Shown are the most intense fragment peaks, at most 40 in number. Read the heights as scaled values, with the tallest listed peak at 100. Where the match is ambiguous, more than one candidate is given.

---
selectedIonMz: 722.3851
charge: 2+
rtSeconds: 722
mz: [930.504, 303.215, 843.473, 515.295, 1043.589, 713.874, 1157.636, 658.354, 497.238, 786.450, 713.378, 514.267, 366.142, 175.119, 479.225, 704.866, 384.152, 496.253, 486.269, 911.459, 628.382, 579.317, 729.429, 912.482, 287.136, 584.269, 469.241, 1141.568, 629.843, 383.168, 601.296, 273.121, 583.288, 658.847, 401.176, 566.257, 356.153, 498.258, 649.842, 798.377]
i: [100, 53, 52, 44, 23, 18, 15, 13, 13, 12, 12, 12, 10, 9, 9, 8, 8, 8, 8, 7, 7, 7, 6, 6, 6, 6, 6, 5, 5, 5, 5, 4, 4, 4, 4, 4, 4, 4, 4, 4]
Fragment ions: y9 (930.504) | y2 (303.215) | y8 (843.473) | y4 (515.295) | y10 (1043.589) | parent-NH3++ (713.874) | y11 (1157.636) | y13++ (658.354) | b6-NH3 (497.238) | y7 (786.450) | parent-H2O++ (713.378) | b6 (514.267) | y1 (175.119) | b5-NH3 (384.152) | b6-H2O (496.253) | a6 (486.269) | b11-H2O (911.459) | y5 (628.382) | y11++ (579.317) | y6 (729.429) | b4 (287.136) | b7-NH3 (584.269) | y12++ (629.843) | b5-H2O (383.168) | b7 (601.296) | internal GTN (273.121) | b7-H2O (583.288) | b5 (401.176) | y13-NH3++ (649.842) | b10-H2O (798.377)
Suggested sequence: GAGTNLSGGTIPDKR (prob. 99%)
Mods: none | Chemical formula: C59H102N20O22 | Calculated mass: 1442.7478 Da | Precursor error: +5.5 ppm | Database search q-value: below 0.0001 | Protein: Glycolate oxidase, subunit GlcD (glcD, Q726S9) | Position in protein: 71-85 | Species: Nitratidesulfovibrio vulgaris

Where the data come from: Organisms in this study: Nitratidesulfovibrio vulgaris str. Hildenborough and Methanococcus maripaludis S2. Experimental condition: material: whole cells; medium: CCMA medium, anaerobic, 37 °C; time: stationary phase. enzyme=trypsin. Which instrument and fragmentation? Orbitrap Exploris 480 and HCD.